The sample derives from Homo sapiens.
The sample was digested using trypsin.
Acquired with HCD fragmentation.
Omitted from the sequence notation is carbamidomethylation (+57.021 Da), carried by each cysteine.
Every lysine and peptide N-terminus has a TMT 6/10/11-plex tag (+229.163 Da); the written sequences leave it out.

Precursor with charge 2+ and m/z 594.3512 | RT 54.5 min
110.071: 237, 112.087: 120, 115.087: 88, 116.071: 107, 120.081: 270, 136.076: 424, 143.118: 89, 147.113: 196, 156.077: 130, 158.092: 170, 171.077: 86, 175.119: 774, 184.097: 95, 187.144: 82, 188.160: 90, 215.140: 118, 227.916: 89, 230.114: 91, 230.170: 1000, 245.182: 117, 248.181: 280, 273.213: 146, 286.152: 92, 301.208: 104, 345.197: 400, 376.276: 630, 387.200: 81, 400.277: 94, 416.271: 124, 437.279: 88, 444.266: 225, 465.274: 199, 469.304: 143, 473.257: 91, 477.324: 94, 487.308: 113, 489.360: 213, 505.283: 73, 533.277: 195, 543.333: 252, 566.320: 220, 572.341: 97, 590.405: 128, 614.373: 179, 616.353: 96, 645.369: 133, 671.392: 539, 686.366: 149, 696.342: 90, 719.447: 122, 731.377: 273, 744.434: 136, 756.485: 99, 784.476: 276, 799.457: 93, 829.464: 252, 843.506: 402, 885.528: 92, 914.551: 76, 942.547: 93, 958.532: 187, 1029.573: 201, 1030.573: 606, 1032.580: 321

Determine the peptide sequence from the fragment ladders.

At charge 2+, a precursor m/z of 594.3512 gives a neutral mass of 1186.688 Da.

y ladder, read from the C-terminal end, beginning with water plus a proton (19.018):
y1 175.119: +156.101 = R
y 645.369: +470.250 = an open gap
y 744.434: +99.065 = V
y 843.506: +99.072 = V
Whole peptide (MH+) minus the last y ion: 344.19 = D with the terminal +229.16

Starting from a proton (1.007), the b series reads from the N-terminus:
b1 345.197: +344.190 = D with the terminal +229.16
b2 444.266: +99.069 = V
b3 543.333: +99.067 = V
b4 614.373: +71.040 = A
b5 671.392: +57.019 = G
b6 784.476: +113.084 = L/I
b7 885.528: +101.052 = T
MH+ less water exceeds the last b ion by 284.16, corresponding to maybe Q + R; order not shown

The complement of y 175.119 lies 128.06 from b 885.528: Q

The match is DVVAGLTQR (calculated mass 1186.687 Da). Telling L from I takes more than these masses.

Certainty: 99%
Matched peaks: imm R-NH3 at 112.087, y1-NH3 at 158.092, y1 at 175.119, tag ion at 230.170, y2-NH3 at 286.152, b1 at 345.197, y3-NH3 at 387.200, a2 at 416.271, b2 at 444.266, b3 at 543.333, b4 at 614.373, y6 at 645.369, b5 at 671.392, y7 at 744.434, a6 at 756.485, b6 at 784.476, y8 at 843.506, b7 at 885.528